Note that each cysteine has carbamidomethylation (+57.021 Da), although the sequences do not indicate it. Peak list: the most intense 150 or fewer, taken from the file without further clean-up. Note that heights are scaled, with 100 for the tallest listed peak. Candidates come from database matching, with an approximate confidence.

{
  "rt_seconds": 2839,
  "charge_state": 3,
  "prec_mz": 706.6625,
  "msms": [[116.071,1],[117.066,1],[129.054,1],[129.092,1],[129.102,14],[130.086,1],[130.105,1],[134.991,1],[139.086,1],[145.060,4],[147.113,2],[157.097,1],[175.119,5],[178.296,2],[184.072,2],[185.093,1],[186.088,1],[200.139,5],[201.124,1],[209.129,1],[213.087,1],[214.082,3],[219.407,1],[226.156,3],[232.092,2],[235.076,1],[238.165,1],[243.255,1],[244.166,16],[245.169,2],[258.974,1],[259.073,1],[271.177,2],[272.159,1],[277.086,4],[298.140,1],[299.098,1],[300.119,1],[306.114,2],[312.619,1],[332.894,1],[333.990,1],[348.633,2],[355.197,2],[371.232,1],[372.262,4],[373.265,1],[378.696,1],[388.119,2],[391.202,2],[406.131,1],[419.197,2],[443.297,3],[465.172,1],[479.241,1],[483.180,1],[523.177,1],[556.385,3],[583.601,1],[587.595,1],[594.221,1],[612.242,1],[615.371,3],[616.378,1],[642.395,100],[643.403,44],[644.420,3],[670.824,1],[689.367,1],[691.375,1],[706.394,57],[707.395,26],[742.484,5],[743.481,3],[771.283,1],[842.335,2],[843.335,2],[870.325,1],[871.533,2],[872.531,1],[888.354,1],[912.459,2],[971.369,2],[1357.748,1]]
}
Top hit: SGSPSD[Dehydrated]NSGAEEM[Oxidation]EVSLAKPK, probability 0.55; else SGSPSDNS[Dehydrated]GAEEM[Oxidation]EVSLAKPK, probability 0.15; else SGSPS[Dehydrated]DNSGAEEM[Oxidation]EVSLAKPK, probability 0.15
The fragments leave the site open.
Peak labels for the first candidate: 117.07 -> a2, 129.10 -> y1-H2O, 130.09 -> y1-NH3, 130.11 -> y1-H2O M+1, 145.06 -> b2, 147.11 -> y1, 214.08 -> b3-H2O, 226.16 -> y2-H2O, 232.09 -> b3, 244.17 -> y2, 245.17 -> y2 M+1, 272.16 -> int(SLA), 299.10 -> int(SD[Dehydrated]N), 371.23 -> int(VSLA), 372.26 -> y3, 373.27 -> y3 M+1, 443.30 -> y4, 483.18 -> int(PSD[Dehydrated]NS), 556.39 -> y5, 742.48 -> y7, 743.48 -> y7 M+1, 771.28 -> b9, 842.34 -> b10, 843.34 -> b10 M+1, 871.53 -> y8, 872.53 -> y8 M+1, 971.37 -> b11

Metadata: The analysed material came from Homo sapiens. The sample: strain: HEK293T; material: cells; genotype: HA-AKT1 overexpression; time: 48 h post transfection; extract: HA immunoprecipitation, AKT1 gel band. Digested with trypsin. Instrument used: Orbitrap Fusion Lumos. Fragmentation used: HCD.